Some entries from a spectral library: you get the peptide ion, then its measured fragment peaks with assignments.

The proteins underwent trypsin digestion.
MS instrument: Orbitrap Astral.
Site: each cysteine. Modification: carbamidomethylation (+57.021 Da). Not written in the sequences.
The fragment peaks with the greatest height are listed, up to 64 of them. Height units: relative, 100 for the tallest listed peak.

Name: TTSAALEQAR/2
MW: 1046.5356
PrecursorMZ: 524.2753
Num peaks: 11
129.102 100
130.086 43
175.118 98 y1
203.102 32 b2
272.171 28
493.255 27
503.258 38 y4
616.340 33 y5
687.378 34 y6
758.414 27 y7
845.446 88 y8
Confidence: near certain

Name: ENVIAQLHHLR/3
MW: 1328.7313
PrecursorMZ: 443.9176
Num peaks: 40
110.071 5 immonium H
147.066 6
149.045 6
175.119 13 y1
181.061 6
185.165 11
200.103 20 int. AQ
221.084 42
222.083 8
226.082 17 b2-H2O
244.092 14 b2
280.129 20
281.051 7
281.663 14 y4++
288.202 15 y2
297.155 16
313.186 14 int. IAQ
325.150 9 b3-H2O
338.205 22 y5++
355.069 12
393.213 31
393.721 27 y6-NH3++
402.234 10 y6++
407.719 8
411.224 7
420.234 7
423.236 6
425.261 34 y3
425.893 6
437.753 100 y7++
442.276 11
494.295 53 y8++
502.334 12
543.829 20 y9++
562.320 38 y4
600.349 6
675.404 27 y5
700.387 6
803.461 9 y6
874.499 12 y7
Confidence: near certain